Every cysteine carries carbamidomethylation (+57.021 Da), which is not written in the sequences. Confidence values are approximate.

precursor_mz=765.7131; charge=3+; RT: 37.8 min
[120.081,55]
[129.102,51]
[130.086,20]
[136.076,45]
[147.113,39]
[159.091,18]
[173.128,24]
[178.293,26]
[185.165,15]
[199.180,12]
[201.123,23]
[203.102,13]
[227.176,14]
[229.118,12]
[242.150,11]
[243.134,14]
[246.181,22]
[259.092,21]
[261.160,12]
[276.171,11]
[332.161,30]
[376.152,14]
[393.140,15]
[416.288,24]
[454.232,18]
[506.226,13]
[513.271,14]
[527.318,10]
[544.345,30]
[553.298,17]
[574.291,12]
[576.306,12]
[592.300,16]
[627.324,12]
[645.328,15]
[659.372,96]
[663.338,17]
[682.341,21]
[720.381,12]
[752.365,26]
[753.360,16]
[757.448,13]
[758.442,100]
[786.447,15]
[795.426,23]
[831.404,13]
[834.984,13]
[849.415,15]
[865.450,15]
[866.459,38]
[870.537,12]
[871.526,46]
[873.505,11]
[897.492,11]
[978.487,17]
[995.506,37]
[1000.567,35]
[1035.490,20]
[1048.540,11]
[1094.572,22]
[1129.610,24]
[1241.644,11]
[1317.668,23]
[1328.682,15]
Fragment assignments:
147.11	y1 +K
246.18	y2 +V
416.29	y4 +GL
544.35	y5 +Q
659.37	y6 +D
758.44	y7 +V
871.53	y8 +L
1000.57	y9 +E
1129.61	y10 +E
1317.67	y12 +GM
203.10	b2 +TT
592.30	b5 +FLE
663.34	b6 +A
849.42	b7 +W
129.10	y1-H2O
130.09	y1-NH3
527.32	y5-NH3
332.16	b3-H2O
574.29	b5-H2O
645.33	b6-H2O
831.40	b7-H2O
243.13	internal LE
259.09	internal EE
261.16	internal FL
120.08	immonium F
159.09	immonium W
Best match: TTFLEAWEGMEELVDQGLVK
Assignment confidence: confident
Elemental formula: C103H159N23O34S | Theoretical neutral mass: 2294.1141 Da | Precursor error: +1.5 ppm | Share of listed intensity explained: 54% | Cleavages seen: 14 of 19 | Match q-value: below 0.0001 | Protein: Aldose reductase-related protein 2 (Akr1b8, P45377) | Residues: 136-155 | Neutral mass: 2294.117 Da

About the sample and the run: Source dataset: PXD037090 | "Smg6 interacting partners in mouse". Source species: Mus musculus. Conditions of this sample: material: chromatoid body from testis; genotype: Smg6 germ-cell conditional knockout (Ngn3-Cre); extract: DDX4 immunoprecipitation (chromatoid body isolation). The proteins were cleaved with trypsin. Instrument: LTQ Orbitrap Elite (fragmentation by HCD).